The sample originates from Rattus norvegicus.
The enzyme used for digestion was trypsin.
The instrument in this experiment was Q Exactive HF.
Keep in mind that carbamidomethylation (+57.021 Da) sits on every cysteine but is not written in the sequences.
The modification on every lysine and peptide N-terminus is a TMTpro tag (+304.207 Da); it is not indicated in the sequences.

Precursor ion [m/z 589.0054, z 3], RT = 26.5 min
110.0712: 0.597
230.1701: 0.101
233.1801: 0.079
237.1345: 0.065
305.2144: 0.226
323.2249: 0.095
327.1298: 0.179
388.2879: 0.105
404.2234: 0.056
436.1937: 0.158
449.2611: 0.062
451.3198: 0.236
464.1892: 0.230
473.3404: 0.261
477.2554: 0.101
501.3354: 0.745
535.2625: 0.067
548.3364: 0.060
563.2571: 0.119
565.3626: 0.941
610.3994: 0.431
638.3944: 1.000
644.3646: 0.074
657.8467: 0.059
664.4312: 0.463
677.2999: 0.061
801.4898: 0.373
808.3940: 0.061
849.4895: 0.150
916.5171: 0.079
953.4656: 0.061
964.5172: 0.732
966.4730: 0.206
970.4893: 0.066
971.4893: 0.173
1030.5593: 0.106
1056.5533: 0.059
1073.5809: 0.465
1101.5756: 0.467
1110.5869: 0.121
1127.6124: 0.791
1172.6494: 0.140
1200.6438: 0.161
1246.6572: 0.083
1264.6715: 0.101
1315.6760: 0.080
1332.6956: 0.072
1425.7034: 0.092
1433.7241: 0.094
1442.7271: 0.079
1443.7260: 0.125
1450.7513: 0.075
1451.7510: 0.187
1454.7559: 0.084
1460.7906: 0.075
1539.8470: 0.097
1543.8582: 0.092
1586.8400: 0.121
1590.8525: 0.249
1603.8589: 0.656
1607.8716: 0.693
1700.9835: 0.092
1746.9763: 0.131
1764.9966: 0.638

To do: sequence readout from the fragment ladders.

Converting the precursor at m/z 589.0054 (3+) to neutral mass gives 1763.994 Da.

y series, reading in from the C-terminus, initial value water plus a proton (19.018):
y1 451.3198: +432.3020 = K(+304.21)
y2 565.3626: +114.0428 = N
y3 664.4312: +99.0686 = V
y4 801.4898: +137.0586 = H
y5 916.5171: +115.0273 = D
y6 1030.5593: +114.0422 = N
y7 1127.6124: +97.0531 = P
y8 1264.6715: +137.0591 = H
Last y -> MH+ (whole peptide): 500.33 = perhaps P + V, after taking off the terminal +304.21 (order unknown)

In the b series, reading runs from the N-terminus and begins at a proton (1.007):
b2 501.3354: +500.3281 = perhaps P + V, after taking off the terminal +304.21 (order unknown)
b3 638.3944: +137.0590 = H
b5 849.4895: +211.0951 = perhaps N + P (order unknown)
b6 964.5172: +115.0277 = D
b7 1101.5756: +137.0584 = H
b8 1200.6438: +99.0682 = V
What remains between the final b ion and the whole peptide (MH+, less water)? 546.35 = perhaps K(+304.21) + N (order unknown)

These steps get as far as [gap 500.3281]HPNDHVNK, leaving the gaps open.

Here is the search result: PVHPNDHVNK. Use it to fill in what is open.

500.3281 Da is (tmtpro)-PV, whose residues add up to 500.328.
Total: 1763.993 Da calculated, 1763.994 Da from the precursor.

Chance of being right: 0.99
Peak labels: 110.07 is immonium H, 237.13 is internal VH, 305.21 is tag ion, 327.13 is internal PND, 451.32 is y1, 464.19 is internal HPND, 473.34 is a2, 501.34 is b2, 548.34 is y2-NH3, 563.26 is internal PNDHV, 565.36 is y2, 610.40 is a3, 638.39 is b3, 657.85 is b9 2+, 664.43 is y3, 677.30 is internal PNDHVN, 801.49 is y4, 849.49 is b5, 916.52 is y5, 964.52 is b6, 1030.56 is y6, 1073.58 is a7, 1101.58 is b7, 1110.59 is y7-NH3, 1127.61 is y7, 1172.65 is a8, 1200.64 is b8, 1246.66 is y8-H2O, 1264.67 is y8, 1765.00 is prec